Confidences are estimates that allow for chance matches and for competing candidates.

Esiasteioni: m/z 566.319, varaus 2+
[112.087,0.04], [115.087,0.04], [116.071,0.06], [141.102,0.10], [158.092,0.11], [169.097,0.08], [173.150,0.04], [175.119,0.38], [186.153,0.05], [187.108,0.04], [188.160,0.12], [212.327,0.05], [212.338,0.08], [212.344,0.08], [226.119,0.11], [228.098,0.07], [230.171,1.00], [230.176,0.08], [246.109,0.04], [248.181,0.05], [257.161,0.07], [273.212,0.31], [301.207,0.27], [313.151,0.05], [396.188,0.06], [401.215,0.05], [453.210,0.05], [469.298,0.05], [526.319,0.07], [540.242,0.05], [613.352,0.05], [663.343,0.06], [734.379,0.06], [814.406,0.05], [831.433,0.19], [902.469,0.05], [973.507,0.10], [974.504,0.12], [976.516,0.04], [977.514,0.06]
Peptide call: [TMT6plex]-APAGSTGSVR
Posterior probability: 99%
Mods: a TMT 6/10/11-plex tag on the N-terminus; Share of listed intensity explained: 68%; Cleavages seen: 6 of 9; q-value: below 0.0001; Species: Drosophila melanogaster; Neutral mass: 1130.623 Da
Marked peaks: {"y1": 175.119, "y7": 663.343, "y8": 734.379, "y9": 831.433, "b1": 301.207, "b3": 469.298, "b4": 526.319, "b5": 613.352, "y1-NH3": 158.092, "y2-NH3": 257.161, "y4-NH3": 401.215, "y9-NH3": 814.406, "a1": 273.212, "internal PAG": 226.119, "internal GST-H2O": 228.098, "internal GST": 246.109, "internal PAGS": 313.151, "Imm-R-NH3": 112.087, "intact tag": 230.171}

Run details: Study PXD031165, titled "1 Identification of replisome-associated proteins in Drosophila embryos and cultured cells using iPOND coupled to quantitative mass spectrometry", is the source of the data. Sample organism: Drosophila melanogaster. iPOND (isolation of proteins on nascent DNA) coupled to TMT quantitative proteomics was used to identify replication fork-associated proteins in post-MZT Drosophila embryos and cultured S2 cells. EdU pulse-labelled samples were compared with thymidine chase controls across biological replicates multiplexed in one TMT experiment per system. Conditions of this sample: material: whole embryos; time: 3-5 h after egg laying (post-MZT); extract: iPOND streptavidin pull-down of EdU-labelled nascent chromatin; multiplexed conditions: EdU pulse and thymidine chase replicates. The digest was prepared with trypsin. For these spectra the fragmentation method was HCD.